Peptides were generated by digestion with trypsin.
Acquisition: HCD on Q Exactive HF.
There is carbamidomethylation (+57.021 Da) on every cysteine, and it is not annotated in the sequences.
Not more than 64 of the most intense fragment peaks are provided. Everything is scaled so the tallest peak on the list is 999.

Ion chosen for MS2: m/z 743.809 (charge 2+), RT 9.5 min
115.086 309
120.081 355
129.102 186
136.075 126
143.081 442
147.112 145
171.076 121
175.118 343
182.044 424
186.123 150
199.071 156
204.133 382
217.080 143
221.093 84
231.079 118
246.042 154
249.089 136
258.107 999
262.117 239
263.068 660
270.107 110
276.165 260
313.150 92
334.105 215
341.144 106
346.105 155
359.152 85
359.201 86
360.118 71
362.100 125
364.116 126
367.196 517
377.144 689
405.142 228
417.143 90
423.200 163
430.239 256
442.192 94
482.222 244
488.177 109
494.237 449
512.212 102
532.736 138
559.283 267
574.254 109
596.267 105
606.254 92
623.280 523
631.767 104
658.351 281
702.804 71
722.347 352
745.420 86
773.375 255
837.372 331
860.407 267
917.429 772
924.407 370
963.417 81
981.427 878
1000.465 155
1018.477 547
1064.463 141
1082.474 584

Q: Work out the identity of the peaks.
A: [(175.12, "y1"), (276.17, "y2"), (423.20, "y3"), (494.24, "y4"), (623.28, "y5"), (722.35, "y6"), (837.37, "y7"), (924.41, "y8"), (981.43, "y9"), (1082.47, "y10"), (143.08, "b2"), (258.11, "b3"), (405.14, "b4"), (359.20, "y3-CH4SO"), (430.24, "y4-CH4SO"), (559.28, "y5-CH4SO"), (606.25, "y5-NH3"), (658.35, "y6-CH4SO"), (773.38, "y7-CH4SO"), (860.41, "y8-CH4SO"), (917.43, "y9-CH4SO"), (963.42, "y9-H2O"), (1018.48, "y10-CH4SO"), (1064.46, "y10-H2O"), (532.74, "y10-H2O^2"), (341.14, "b4-CH4SO"), (442.19, "b5-CH4SO"), (488.18, "b5-H2O"), (115.09, "a2"), (377.14, "a4"), (221.09, "internal M[Oxidation]T-CO"), (231.08, "internal M[Oxidation]T-H2O"), (249.09, "internal M[Oxidation]T"), (263.07, "internal DM[Oxidation]"), (334.11, "internal ADM[Oxidation]"), (346.11, "internal DM[Oxidation]T-H2O"), (359.15, "internal GSDV"), (364.12, "internal DM[Oxidation]T")]

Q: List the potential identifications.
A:
1. AADM[Oxidation]TGSDVEAM[Oxidation]TR [0.99]